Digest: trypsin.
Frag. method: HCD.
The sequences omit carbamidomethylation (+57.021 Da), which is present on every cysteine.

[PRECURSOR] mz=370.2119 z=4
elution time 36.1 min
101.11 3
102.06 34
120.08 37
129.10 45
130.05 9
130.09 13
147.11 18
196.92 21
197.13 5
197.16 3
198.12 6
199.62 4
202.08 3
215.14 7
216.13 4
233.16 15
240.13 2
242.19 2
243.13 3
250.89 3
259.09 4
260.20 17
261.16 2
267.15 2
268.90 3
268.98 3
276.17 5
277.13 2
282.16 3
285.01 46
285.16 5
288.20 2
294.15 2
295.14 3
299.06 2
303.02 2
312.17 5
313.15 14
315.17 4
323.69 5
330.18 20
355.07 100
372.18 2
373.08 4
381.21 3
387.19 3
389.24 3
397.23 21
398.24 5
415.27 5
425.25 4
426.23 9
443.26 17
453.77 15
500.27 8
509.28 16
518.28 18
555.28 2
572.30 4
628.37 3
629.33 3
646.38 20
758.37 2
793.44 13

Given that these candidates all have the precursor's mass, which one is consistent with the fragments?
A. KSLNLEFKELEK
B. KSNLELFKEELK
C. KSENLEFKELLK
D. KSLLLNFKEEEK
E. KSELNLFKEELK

KSNLELFKEELK, candidate B. The b and y ions that match come to 9 for A, 13 for B, 6 for C, 2 for D and 11 for E.

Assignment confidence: 99%
Peak labels:
y1: 147.11
y2: 260.20
y3: 389.24
y4: 518.28
y5: 646.38
y5(2+): 323.69
y6: 793.44
y6(2+): 397.23
y7(2+): 453.77
b2: 216.13
b3: 330.18
b4: 443.26
b5: 572.30
y1-H2O: 129.10
y1-NH3: 130.09
y2-H2O: 242.19
y4-H2O: 500.27
y5-H2O: 628.37
y8-H2O(2+): 509.28
b2-H2O: 198.12
b3-H2O: 312.17
b3-NH3: 313.15
b4-H2O: 425.25
b4-NH3: 426.23
b5-NH3: 555.28
a1: 101.11
a4: 415.27
SN internal: 202.08
LE-CO internal: 215.14
LF-CO internal: 233.16
LE internal: 243.13
EE internal: 259.09
LF internal: 261.16
FK internal: 276.17
EEL internal: 372.18
KEE internal: 387.19
imm. E: 102.06
imm. F: 120.08